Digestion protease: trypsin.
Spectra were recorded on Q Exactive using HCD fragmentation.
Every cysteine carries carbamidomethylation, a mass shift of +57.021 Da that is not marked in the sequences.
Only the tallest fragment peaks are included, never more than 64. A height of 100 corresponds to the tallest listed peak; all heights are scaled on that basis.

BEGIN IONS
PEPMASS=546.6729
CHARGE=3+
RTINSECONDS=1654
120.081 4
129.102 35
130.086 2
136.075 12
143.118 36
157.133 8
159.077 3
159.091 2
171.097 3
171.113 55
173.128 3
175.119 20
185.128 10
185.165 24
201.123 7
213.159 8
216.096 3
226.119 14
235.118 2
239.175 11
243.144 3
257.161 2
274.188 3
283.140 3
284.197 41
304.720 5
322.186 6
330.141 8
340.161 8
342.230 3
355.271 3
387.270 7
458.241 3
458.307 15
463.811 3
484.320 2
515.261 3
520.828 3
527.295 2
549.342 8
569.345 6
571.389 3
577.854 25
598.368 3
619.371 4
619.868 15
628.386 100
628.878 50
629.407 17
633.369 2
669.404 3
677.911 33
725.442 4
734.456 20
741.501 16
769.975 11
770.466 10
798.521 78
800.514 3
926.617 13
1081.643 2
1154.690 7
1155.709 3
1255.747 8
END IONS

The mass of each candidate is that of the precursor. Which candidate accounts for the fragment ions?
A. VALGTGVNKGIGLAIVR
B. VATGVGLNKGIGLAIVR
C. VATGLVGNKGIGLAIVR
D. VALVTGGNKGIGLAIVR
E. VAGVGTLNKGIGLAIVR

VALVTGGNKGIGLAIVR, labeled D. Matched b and y ions per candidate: 15 for A, 13 for B, 14 for C, 21 for D and 13 for E.

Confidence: 0.99
Annotated peaks: 143.118 [a(2)]; 157.133 [int. AL-CO]; 159.077 [int. TG]; 171.113 [b(2)]; 173.128 [int. VT-CO]; 175.119 [y(1)]; 185.128 [int. AL]; 185.165 [int. LV-CO]; 201.123 [int. VT]; 213.159 [int. LV]; 216.096 [int. TGG]; 243.144 [int. NK]; 257.161 [y(2)-NH3]; 274.188 [y(2)]; 284.197 [b(3)]; 330.141 [int. TGGN]; 387.270 [y(3)]; 458.307 [y(4)]; 463.811 [y(9)++]; 484.320 [b(5)]; 520.828 [y(10)++]; 549.342 [y(11)++]; 569.345 [y(12)-NH3++]; 571.389 [y(5)]; 577.854 [y(12)++]; 619.371 [y(13)-H2O++]; 619.868 [y(13)-NH3++]; 628.386 [y(13)++]; 669.404 [y(14)-NH3++]; 677.911 [y(14)++]; 725.442 [y(15)-H2O++]; 734.456 [y(15)++]; 741.501 [y(7)]; 769.975 [y(16)++]; 798.521 [y(8)]; 926.617 [y(9)]; 1154.690 [y(12)]; 1255.747 [y(13)]